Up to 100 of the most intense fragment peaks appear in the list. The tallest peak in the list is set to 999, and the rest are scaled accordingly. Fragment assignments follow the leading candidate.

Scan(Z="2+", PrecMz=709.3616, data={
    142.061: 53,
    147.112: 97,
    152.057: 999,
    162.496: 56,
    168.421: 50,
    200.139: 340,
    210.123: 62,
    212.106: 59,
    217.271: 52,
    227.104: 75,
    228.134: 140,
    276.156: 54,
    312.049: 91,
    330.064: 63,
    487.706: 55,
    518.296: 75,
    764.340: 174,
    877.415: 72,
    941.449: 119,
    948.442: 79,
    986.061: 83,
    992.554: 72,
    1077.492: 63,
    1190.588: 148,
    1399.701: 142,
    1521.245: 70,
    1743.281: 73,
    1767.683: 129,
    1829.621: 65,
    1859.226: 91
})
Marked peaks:
- y1, 147.11
- a2, 200.14
- b2-18, 210.12
- b2, 228.13
- y2, 276.16
- y6, 764.34
- y7, 877.42
- y8, 948.44
- y9, 1077.49
- y10, 1190.59
Peptide call: QVLEALGYMHEK - secure, 99%
Error: +1.1 ppm
Cleavages seen: 7 of 11
Protein match: Serine/threonine-protein kinase spk-1 (spk-1, Q03563)
Species: Caenorhabditis elegans
Observed mass: 1416.709 Da
Stretches of unproven order: Q1-V2, G7-H10

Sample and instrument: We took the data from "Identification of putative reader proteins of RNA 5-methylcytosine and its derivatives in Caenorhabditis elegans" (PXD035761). The biological material was derived from Caenorhabditis elegans. Recorded for this sample: material: whole worm lysate, RNA bait pulldown; time: gravid adult; medium: NGM plates with E. coli HB101. The proteins had been digested by trypsin. The instrument used was Q Exactive. The peak lists were processed by MaxQuant, which moves fragments of known charge to their 1+ m/z.